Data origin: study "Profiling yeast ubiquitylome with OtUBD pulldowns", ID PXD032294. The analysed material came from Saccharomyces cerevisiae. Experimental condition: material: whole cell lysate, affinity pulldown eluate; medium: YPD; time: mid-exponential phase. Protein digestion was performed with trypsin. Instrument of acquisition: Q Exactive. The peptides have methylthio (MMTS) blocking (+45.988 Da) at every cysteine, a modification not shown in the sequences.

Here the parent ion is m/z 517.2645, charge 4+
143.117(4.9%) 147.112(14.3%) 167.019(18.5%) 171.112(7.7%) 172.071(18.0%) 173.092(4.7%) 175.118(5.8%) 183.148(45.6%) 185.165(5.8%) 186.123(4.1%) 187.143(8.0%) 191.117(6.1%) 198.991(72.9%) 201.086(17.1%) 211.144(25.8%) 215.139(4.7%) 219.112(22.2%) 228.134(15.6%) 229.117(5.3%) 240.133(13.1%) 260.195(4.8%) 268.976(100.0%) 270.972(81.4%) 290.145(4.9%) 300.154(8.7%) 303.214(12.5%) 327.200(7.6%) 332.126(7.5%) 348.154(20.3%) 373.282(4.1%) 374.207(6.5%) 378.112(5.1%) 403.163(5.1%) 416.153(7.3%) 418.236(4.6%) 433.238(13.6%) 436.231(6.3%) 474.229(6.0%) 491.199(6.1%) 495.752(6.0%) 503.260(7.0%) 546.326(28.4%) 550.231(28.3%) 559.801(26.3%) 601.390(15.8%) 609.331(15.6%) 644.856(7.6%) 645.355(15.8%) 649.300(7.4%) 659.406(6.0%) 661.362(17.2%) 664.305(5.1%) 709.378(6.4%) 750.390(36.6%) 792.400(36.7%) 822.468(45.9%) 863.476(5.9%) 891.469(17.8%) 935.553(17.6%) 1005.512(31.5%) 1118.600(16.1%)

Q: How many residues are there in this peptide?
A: Residues: 18.

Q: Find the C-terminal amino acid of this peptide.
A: Lysine (K).

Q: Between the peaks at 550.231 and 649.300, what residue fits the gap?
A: The match is valine (V): gap 99.069, residue mass 99.068.

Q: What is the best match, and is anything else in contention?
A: FAEMAVEAVINVMDKDRK
Confidence in the match: secure, 99%
Alternatives: none close

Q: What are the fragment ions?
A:
* 147.112 = y1
* 191.117 = a2
* 219.112 = b2
* 300.154 = int AVE
* 303.214 = y2
* 327.200 = int VIN
* 332.126 = int AEM
* 348.154 = b3
* 403.163 = int AEMA
* 418.236 = y3
* 503.260 = y8 2+
* 550.231 = b5
* 559.801 = y9 2+
* 609.331 = y10 2+
* 644.856 = y11 2+
* 649.300 = b6
* 661.362 = y5
* 709.378 = y12 2+
* 750.390 = y13-NH3 2+
* 792.400 = y6
* 891.469 = y7
* 1005.512 = y8
* 1118.600 = y9

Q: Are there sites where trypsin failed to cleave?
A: 2, on the C-terminal side of K15 and R17.